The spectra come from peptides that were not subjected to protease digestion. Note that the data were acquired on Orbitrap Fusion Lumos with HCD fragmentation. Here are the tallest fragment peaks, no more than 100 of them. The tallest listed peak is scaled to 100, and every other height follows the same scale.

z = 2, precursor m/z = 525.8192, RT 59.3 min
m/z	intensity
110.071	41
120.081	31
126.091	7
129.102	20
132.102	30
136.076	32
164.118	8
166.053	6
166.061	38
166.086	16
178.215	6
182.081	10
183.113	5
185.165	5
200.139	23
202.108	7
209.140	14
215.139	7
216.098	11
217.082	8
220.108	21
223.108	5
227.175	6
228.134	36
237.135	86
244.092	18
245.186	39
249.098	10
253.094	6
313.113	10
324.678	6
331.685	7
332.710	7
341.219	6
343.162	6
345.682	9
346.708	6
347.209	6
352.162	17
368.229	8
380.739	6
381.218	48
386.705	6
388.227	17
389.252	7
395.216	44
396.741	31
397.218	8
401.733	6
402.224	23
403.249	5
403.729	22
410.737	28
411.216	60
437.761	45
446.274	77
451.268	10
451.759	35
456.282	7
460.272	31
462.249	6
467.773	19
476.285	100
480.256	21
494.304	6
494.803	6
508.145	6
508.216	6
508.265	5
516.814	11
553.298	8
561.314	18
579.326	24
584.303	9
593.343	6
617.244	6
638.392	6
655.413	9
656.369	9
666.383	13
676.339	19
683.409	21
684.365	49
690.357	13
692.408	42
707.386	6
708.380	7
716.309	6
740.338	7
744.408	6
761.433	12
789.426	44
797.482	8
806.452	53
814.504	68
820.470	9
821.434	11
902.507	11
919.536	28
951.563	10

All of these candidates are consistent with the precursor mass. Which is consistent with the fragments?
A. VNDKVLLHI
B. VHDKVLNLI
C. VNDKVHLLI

Option: B; peptide: VHDKVLNLI. The number of matched b and y ions is 5 for A, 15 for B and 8 for C.

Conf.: 0.99
Fragment matches:
- 476.285: y8²⁺
- 237.135: b2
- 814.504: y7
- 806.452: b7
- 789.426: b7-NH3
- 395.216: b7-NH3²⁺
- 692.408: b6
- 110.071: imm. H
- 245.186: y2
- 228.134: int(LN)
- 451.759: b8-NH3²⁺
- 460.272: b8²⁺
- 132.102: y1
- 919.536: b8
- 579.326: b5
- 200.139: int(LN-CO)
- 403.729: b7²⁺
- 480.256: b4
- 467.773: y8-NH3²⁺
- 561.314: b5-H2O
- 352.162: b3
- 209.140: a2
- 516.814: precursor-H2O²⁺
- 902.507: b8-NH3
- 951.563: y8
- 451.268: b8-H2O²⁺
- 797.482: y7-NH3
- 456.282: int(DKVL)
- 341.219: y3-H2O
- 253.094: int(HD)
- 462.249: b4-H2O
- 227.175: y2-H2O
- 346.708: b6²⁺